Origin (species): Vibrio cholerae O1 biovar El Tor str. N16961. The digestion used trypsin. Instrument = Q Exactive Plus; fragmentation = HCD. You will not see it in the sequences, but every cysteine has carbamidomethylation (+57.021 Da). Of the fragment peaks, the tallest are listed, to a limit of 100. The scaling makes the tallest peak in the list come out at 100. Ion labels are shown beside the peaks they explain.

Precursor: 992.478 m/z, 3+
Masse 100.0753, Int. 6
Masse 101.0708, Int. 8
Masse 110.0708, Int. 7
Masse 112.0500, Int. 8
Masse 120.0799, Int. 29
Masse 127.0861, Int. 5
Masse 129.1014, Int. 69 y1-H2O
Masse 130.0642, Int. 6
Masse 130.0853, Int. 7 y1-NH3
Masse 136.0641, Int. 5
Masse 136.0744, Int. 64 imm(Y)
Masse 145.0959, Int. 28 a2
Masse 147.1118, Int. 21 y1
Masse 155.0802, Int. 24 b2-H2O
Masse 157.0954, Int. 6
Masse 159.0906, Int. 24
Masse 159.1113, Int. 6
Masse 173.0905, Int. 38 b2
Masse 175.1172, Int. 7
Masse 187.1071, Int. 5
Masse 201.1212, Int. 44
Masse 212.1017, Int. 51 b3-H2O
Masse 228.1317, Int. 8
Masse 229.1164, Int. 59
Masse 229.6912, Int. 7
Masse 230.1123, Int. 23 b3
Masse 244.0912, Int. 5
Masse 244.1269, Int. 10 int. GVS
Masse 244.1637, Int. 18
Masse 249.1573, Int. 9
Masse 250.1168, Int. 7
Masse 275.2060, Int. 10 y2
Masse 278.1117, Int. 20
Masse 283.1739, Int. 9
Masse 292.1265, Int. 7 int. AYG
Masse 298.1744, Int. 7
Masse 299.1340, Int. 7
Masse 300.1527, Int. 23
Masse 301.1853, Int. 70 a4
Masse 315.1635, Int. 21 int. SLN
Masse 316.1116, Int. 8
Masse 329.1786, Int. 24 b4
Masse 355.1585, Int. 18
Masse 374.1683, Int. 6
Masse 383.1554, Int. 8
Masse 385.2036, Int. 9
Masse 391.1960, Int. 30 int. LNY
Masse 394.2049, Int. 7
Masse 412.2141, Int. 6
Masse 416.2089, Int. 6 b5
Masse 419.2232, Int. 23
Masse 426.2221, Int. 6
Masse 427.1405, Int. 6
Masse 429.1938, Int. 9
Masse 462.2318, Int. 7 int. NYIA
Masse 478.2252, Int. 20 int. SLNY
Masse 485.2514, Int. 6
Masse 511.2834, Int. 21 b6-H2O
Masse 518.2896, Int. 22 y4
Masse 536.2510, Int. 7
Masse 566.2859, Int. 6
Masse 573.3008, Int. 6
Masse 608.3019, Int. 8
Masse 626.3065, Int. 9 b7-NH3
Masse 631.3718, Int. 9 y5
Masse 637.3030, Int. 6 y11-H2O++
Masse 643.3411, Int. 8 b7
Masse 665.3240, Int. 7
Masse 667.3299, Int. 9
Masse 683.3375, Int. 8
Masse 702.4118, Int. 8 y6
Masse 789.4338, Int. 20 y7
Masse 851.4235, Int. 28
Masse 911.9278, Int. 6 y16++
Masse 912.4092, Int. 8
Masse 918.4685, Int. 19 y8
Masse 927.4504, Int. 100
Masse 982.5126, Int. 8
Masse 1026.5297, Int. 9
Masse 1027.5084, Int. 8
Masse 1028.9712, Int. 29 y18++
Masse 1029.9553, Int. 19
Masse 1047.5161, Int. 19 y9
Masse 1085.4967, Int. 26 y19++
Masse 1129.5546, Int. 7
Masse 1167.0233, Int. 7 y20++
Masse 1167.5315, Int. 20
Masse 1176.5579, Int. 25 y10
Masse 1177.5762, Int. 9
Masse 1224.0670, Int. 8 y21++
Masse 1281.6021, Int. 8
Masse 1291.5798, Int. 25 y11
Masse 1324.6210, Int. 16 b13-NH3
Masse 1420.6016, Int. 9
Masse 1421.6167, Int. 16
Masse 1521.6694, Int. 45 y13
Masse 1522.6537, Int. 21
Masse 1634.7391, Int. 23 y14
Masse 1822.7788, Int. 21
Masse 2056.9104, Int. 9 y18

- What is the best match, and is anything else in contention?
  ATGVSLNYIAYGMLTEDEEESALNEKK
Confidence: firm, 99%

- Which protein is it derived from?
  XRE family transcriptional regulator (D6U24_19400, A0A2V4NBK4), residues 60 to 86 (other genes whose proteins hold it: 1).

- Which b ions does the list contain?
  b2, b3, b4, b5 and b7.

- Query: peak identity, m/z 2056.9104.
  The identity of the m/z 2056.9104 peak is y18: the last 18 residues (AYGMLTEDEEESALNEKK), charge 1+.